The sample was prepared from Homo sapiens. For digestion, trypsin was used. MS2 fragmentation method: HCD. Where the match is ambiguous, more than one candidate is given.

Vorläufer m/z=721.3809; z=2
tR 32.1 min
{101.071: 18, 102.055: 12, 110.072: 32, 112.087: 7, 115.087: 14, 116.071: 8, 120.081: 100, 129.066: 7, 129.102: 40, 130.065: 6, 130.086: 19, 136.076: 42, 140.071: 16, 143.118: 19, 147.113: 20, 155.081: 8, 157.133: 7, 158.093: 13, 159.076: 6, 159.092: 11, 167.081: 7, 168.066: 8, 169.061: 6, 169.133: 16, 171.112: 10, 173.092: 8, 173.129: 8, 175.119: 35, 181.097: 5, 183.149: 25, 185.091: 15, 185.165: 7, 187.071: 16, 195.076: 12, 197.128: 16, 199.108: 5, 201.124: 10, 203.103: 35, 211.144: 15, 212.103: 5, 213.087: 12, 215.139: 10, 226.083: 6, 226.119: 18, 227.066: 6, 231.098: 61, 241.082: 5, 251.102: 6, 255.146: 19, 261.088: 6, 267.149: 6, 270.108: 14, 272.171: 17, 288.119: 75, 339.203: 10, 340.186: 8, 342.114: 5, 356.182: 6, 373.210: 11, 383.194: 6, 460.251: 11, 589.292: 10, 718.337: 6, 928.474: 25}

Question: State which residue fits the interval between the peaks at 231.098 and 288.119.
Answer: Observed difference: 57.021. Matching residue: glycine (G). Residue mass: 57.021.

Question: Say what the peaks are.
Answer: 175.119 -> y1, 272.171 -> y2, 460.251 -> y4, 589.292 -> y5, 718.337 -> y6, 928.474 -> y8, 231.098 -> b2, 288.119 -> b3, 158.093 -> y1-NH3, 255.146 -> y2-NH3, 213.087 -> b2-H2O, 270.108 -> b3-H2O, 383.194 -> b4-H2O, 203.103 -> a2, 340.186 -> int. PLE, 102.055 -> E immonium, 112.087 -> R-NH3 immonium

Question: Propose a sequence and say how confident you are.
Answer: TEGLLPLEETSPR
Chance of being right: 0.99

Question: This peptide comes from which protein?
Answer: Polycystin-1 (PKD1, P98161), residues 3027 to 3039.

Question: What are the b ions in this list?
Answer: b2 and b3.